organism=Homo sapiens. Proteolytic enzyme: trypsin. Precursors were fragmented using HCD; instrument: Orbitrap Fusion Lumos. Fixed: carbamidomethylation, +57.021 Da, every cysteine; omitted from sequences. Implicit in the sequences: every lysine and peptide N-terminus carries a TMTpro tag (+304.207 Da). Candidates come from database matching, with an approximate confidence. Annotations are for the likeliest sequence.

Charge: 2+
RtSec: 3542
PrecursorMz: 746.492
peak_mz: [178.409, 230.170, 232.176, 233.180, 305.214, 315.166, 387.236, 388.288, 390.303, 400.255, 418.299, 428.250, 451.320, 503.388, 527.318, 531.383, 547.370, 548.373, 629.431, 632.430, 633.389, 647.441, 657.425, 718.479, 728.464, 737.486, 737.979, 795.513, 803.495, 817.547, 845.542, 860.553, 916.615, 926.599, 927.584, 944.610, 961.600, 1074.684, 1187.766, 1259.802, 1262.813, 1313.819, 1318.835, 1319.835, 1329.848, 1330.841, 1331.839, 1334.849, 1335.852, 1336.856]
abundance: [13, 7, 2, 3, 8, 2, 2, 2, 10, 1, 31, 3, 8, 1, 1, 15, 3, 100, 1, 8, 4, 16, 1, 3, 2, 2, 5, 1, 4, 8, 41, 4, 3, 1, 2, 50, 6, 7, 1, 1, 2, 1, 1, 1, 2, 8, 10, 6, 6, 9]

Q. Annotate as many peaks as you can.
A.
ion	m/z
y1 +K	451.320
y2 +P	548.373
y3 +V	647.441
y5 +NV	860.553
y6 +T	961.600
y7 +L	1074.684
b1 +I	418.299
b2 +L	531.383
b3 +T	632.430
b5 +NV	845.542
b6 +V	944.610
y3-H2O	629.431
b4-H2O	728.464
b6-H2O	926.599
b6-NH3	927.584
a1	390.303
a2	503.388
a5	817.547
a6	916.615
prec-H2O 2+	737.486
prec-NH3 2+	737.979
int. TNV	315.166
int. LTNV	428.250
cleaved tag	305.214

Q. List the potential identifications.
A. {"ILTNVVPK": "99%"}

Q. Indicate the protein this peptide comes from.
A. N-acetyltaurine hydrolase (PTER, Q96BW5), residues 316 to 323.

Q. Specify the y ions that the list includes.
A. y1, y2, y3, y5, y6 and y7.

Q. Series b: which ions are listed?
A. b1, b2, b3, b5 and b6.